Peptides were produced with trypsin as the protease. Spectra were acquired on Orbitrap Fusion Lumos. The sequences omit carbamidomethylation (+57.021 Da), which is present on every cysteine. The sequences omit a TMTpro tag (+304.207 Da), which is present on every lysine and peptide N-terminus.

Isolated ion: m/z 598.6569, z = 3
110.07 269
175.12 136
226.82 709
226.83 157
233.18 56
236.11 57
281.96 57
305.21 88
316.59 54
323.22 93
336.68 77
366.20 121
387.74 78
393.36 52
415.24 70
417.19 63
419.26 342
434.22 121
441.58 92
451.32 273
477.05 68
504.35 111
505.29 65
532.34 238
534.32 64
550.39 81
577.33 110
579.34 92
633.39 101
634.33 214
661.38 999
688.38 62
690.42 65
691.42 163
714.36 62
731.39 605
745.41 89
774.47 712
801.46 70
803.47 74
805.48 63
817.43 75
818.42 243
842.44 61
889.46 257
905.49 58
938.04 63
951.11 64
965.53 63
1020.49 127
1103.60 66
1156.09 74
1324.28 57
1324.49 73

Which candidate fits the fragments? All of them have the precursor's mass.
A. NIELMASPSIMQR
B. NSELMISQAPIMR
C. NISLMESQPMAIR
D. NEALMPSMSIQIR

(A)

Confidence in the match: confident
Assigned peaks: y_1 175.12, whole tag 305.21, y_6(2+) 366.20, y_3-NH3 417.19, b_1 419.26, y_3 434.22, a_2 504.35, b_2 532.34, a_3 633.39, y_5 634.33, b_3 661.38, y_6-NH3 714.36, y_6 731.39, b_4 774.47, y_7 818.42, y_8 889.46, y_9 1020.49